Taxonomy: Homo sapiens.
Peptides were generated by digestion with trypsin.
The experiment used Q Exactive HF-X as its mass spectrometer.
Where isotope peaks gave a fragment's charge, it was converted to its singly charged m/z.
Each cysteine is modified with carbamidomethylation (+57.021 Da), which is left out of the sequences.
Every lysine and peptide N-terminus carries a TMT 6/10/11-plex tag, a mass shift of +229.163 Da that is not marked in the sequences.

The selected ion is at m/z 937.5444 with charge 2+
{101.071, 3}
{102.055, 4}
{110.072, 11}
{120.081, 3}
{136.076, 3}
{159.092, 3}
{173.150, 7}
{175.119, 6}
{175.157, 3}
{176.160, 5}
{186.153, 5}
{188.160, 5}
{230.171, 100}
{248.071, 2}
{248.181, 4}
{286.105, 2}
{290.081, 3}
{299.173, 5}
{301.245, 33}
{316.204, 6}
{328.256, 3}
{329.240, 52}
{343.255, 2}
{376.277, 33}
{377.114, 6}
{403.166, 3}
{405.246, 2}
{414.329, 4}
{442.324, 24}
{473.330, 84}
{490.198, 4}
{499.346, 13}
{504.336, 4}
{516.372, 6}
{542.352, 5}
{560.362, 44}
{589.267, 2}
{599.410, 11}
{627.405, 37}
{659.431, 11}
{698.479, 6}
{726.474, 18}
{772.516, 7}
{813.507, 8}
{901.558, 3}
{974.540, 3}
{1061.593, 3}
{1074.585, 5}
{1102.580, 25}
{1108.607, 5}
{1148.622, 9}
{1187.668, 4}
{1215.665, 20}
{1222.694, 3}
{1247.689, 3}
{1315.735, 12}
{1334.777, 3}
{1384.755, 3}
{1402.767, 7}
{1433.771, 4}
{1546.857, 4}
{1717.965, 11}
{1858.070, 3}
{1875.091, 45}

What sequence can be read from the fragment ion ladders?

The precursor at m/z 937.5444 with charge 2+ has a neutral mass of 1873.074 Da.

y series read C-terminus first; origin at water plus a proton (19.018):
y1 376.277: +357.259 = K(+229.16)
y2 473.330: +97.053 = P
y3 560.362: +87.032 = S
y4 659.431: +99.069 = V
y5 772.516: +113.085 = L/I
y6 901.558: +129.042 = E
y7 1061.593: +160.035 = C(+57.02)
y8 1148.622: +87.029 = S
y9 1247.689: +99.067 = V
MH+ minus the last y ion: 626.39 = an unassigned stretch

b ladder (N-terminus first), start = proton (1.007):
b1 329.240: +328.233 = V with the terminal +229.16
b2 442.324: +113.084 = L/I
b3 499.346: +57.022 = G
b4 627.405: +128.059 = Q
b5 726.474: +99.069 = V
b6 813.507: +87.033 = S
b8 1102.580: +289.073 = perhaps C(+57.02) + E (order unknown)
b9 1215.665: +113.085 = L/I

Sequence matched: VLGQVSCELVSPK (theoretical mass 1873.075 Da). These steps cannot tell L from I.

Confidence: high
Ion assignments:
ion	m/z
Imm-Q	101.071
Imm-E	102.055
cleaved tag	230.171
int SC	248.071
int CE	290.081
int LGQ	299.173
a_1	301.245
b_1	329.240
y_1	376.277
int SCE	377.114
int CEL	403.166
a_2	414.329
b_2	442.324
y_2	473.330
int SCEL	490.198
b_3	499.346
y_3-H2O	542.352
y_3	560.362
a_4	599.410
b_4	627.405
y_4	659.431
a_5	698.479
b_5	726.474
y_5	772.516
b_6	813.507
y_6	901.558
y_7	1061.593
a_8	1074.585
b_8	1102.580
y_8	1148.622
a_9	1187.668
b_9	1215.665
y_9	1247.689